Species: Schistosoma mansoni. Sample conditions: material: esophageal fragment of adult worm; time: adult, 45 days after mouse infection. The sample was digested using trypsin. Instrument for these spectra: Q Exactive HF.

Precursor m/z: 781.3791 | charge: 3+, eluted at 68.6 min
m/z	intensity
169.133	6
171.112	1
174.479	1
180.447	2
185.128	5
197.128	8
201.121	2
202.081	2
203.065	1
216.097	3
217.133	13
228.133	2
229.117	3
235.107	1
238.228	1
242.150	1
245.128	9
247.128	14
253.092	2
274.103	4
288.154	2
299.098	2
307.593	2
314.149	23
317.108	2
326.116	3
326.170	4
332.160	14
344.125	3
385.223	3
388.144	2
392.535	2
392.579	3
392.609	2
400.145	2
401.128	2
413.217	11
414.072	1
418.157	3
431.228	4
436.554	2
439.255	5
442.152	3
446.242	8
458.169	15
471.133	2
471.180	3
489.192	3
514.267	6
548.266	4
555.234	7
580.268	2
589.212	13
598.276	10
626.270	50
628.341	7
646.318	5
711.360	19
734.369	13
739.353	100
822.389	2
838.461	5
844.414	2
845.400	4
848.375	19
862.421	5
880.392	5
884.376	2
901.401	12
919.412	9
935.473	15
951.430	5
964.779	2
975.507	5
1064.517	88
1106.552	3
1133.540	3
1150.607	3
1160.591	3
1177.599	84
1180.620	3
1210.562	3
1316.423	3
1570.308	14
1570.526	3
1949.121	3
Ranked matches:
- IASC[Carbamidomethyl]GHIPVEIPFSVTNSDAVE [fairly confident]
Matched intensity: 67%
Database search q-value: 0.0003
Neutral mass: 2341.115 Da
Stretches of unproven order: I1-A2, S3-H6, P8-V9, P12-F13, S14-A20, V21-E22
Annotated peaks:
- int(PV-28), 169.13
- int(AV), 171.11
- b2, 185.13
- int(PV), 197.13
- int(VT), 201.12
- int(NS), 202.08
- int(SD), 203.07
- int(TN), 216.10
- int(PF-28), 217.13
- y2-18, 229.12
- int(FS), 235.11
- int(PF), 245.13
- y2, 247.13
- int(SDA), 274.10
- int(SVT), 288.15
- int(NSD-18), 299.10
- int(PFS-18), 314.15
- int(NSD), 317.11
- int(PVE), 326.17
- int(PFS), 332.16
- int(NSDA), 388.14
- int(TNSD), 418.16
- int(PFSV), 431.23
- int(IPVE), 439.26
- int(SC[Carbamidomethyl]GH), 442.15
- a6, 598.28
- b6, 626.27
- int(PFSVTN), 646.32
- b13^2, 711.36
- b7, 739.35
- b9, 935.47
- b10, 1064.52
- b11, 1177.60